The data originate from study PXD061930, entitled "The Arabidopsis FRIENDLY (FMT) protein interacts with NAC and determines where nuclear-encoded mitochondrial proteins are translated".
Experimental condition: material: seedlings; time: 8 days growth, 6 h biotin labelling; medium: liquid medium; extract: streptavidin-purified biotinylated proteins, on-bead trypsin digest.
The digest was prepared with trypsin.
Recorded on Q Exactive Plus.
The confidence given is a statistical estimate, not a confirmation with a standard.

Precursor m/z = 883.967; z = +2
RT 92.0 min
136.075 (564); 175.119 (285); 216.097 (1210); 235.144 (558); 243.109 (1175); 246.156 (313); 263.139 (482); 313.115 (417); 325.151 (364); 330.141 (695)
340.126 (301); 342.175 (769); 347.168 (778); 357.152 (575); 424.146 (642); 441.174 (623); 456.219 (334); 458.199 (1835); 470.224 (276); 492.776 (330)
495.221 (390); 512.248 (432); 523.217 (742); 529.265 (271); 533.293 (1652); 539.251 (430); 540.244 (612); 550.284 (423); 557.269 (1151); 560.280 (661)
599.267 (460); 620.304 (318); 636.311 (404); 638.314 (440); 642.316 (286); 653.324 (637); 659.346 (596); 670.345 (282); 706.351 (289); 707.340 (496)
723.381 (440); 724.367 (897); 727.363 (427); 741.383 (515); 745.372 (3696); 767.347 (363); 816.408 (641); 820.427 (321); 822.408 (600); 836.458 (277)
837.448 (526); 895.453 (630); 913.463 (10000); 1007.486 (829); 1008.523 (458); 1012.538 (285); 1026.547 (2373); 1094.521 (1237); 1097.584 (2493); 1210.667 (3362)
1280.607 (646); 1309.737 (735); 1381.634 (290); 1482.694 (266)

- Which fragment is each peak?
  y(5)+ 533.293 | y(7)+ +PD 745.372 | y(8)+ +A 816.408 | y(9)+ +P 913.463 | y(10)+ +L 1026.547 | y(11)+ +A 1097.584 | y(12)+ +L 1210.667 | y(13)+ +V 1309.737 | b(2)+ +TN 216.097 | b(3)+ +N 330.141 | b(4)+ +Q 458.199 | b(5)+ +V 557.269 | b(6)+ +L 670.345 | b(7)+ +A 741.383 | y(7)-H2O+ 727.363 | y(9)-H2O+ 895.453 | b(3)-NH3+ 313.115 | b(4)-NH3+ 441.174 | b(5)-NH3+ 540.244 | b(6)-NH3+ 653.324 | b(7)-H2O+ 723.381 | b(7)-NH3+ 724.367 | b(8)-H2O+ 836.458 | b(8)-NH3+ 837.448 | int NQ 243.109 | int NQV 342.175 | int NNQ 357.152 | int NNQV 456.219 | int PDGTV 470.224 | int PDGTVE 599.267

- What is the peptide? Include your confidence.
  TNNQVLALPAPDGTVEK (99%)

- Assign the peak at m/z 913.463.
  m/z 913.463 corresponds to y(9)+, i.e. the last 9 residues (PAPDGTVEK), charge 1+.

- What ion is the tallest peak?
  That's y(9)+ at m/z 913.463, in other words the last 9 residues (PAPDGTVEK), charge 1+.

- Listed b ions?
  b2, b3, b4, b5, b6 and b7.